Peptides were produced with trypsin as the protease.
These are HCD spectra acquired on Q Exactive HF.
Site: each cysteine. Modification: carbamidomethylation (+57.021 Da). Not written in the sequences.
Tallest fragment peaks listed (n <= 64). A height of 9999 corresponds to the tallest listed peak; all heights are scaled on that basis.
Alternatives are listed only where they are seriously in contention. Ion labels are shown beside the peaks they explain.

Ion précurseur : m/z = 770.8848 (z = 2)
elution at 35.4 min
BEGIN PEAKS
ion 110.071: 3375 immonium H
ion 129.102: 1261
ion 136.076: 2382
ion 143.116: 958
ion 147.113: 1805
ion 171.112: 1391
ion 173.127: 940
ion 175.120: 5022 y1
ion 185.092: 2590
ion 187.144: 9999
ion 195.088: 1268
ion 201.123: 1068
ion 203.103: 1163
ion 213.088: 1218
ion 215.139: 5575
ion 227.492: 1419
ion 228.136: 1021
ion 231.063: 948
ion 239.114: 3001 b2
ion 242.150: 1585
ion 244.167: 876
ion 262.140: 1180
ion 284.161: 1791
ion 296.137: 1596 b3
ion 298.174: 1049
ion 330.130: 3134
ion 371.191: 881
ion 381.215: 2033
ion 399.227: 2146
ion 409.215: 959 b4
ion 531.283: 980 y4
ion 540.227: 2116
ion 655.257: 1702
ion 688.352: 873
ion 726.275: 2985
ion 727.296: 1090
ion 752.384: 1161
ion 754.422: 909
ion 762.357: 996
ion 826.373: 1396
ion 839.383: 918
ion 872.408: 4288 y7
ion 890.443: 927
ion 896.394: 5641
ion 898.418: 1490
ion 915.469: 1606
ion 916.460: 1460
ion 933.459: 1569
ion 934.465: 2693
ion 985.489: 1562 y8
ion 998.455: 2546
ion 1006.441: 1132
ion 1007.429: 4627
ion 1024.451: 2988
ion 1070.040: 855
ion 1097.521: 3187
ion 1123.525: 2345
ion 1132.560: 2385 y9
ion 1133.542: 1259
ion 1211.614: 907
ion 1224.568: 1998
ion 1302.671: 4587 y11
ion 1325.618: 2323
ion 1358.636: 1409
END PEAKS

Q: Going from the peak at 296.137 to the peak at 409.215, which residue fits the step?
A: Gap 113.078: leucine or isoleucine (L/I), residue mass 113.084.

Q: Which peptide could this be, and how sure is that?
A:
  THGLFLPEDENLR: high

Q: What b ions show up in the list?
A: b2, b3 and b4.

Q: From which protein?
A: Aspartyl/asparaginyl beta-hydroxylase (ASPH, Q28056), residues 604 to 616.

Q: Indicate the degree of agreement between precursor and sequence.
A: Error -8.5 ppm vs. calculated m/z 770.8914.

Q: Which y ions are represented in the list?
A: y1, y4, y7, y8, y9 and y11.